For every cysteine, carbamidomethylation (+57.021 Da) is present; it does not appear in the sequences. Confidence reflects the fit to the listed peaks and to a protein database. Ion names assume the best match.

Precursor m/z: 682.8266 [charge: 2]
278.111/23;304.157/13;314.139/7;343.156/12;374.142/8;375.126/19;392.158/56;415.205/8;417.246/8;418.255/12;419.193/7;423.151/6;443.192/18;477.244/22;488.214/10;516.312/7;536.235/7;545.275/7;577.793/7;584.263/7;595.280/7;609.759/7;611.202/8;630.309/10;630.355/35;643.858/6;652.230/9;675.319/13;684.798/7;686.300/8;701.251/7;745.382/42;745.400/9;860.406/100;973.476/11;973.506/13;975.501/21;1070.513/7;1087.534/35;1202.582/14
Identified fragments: 304.16 y2; 417.25 y3; 516.31 y4; 630.36 y5; 745.38 y6; 860.41 y7; 973.51 y8; 1087.53 y9; 278.11 b2; 392.16 b3; 1070.51 y9-NH3; 374.14 b3-H2O; 375.13 b3-NH3; 488.21 b4-NH3
Peptide candidates: {"YNNIDDNVIER": "firm, 99%"}
Chemical formula: C57H89N17O22; Calculated mass: 1363.6368 Da; Error: +1.3 ppm; Intensity explained: 59%; Residues whose order the peaks leave open: Y1-N2, E10-R11

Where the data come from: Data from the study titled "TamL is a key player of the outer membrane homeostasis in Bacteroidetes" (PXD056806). Organism of origin: Flavobacterium johnsoniae. Sample details: medium: CYE medium. The digestion used trypsin. MS/MS acquired on timsTOF Pro.